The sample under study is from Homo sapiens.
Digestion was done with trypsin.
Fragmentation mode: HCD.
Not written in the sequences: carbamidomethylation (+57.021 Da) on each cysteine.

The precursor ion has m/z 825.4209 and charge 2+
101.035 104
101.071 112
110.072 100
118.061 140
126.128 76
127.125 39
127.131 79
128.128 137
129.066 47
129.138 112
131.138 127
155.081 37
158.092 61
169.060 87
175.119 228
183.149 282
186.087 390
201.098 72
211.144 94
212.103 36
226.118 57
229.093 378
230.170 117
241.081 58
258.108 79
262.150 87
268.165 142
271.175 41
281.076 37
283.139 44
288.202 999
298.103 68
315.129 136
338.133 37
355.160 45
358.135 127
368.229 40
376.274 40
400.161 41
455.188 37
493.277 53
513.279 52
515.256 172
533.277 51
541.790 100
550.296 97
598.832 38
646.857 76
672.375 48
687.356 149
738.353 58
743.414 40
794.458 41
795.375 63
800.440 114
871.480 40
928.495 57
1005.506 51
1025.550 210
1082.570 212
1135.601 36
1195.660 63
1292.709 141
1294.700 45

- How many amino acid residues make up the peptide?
  Residues: 15.

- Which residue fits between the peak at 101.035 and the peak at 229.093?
  A gap of 128.058 fits glutamine (Q), residue mass 128.059.

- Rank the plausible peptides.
  (+43.01)-GQEPLGPGALHFDLR
ID confidence: firm

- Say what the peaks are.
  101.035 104 b1
101.071 112 immonium Q
110.072 100 immonium H
118.061 140 n/a
126.128 76 n/a
127.125 39 n/a
127.131 79 n/a
128.128 137 n/a
129.066 47 int. GA
129.138 112 n/a
131.138 127 n/a
155.081 37 int. GP
158.092 61 y1-NH3
169.060 87 n/a
175.119 228 y1
183.149 282 int. PL-CO
186.087 390 n/a
201.098 72 a2
211.144 94 int. PL
212.103 36 int. GPG
226.118 57 int. PGA
229.093 378 b2
230.170 117 n/a
241.081 58 n/a
258.108 79 int. QE
262.150 87 n/a
268.165 142 int. PLG
271.175 41 y2-NH3
281.076 37 n/a
283.139 44 int. GPGA
288.202 999 y2
298.103 68 n/a
315.129 136 n/a
338.133 37 n/a
355.160 45 int. QEP
358.135 127 b3
368.229 40 n/a
376.274 40 n/a
400.161 41 int. HFD
455.188 37 b4
493.277 53 int. PLGPGA
513.279 52 y9(2+)
515.256 172 n/a
533.277 51 n/a
541.790 100 y10(2+)
550.296 97 y4
598.832 38 n/a
646.857 76 y12(2+)
672.375 48 n/a
687.356 149 y5
738.353 58 n/a
743.414 40 n/a
794.458 41 n/a
795.375 63 n/a
800.440 114 y6
871.480 40 y7
928.495 57 y8
1005.506 51 n/a
1025.550 210 y9
1082.570 212 y10
1135.601 36 n/a
1195.660 63 y11
1292.709 141 y12
1294.700 45 n/a

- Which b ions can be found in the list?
  b1, b2, b3 and b4.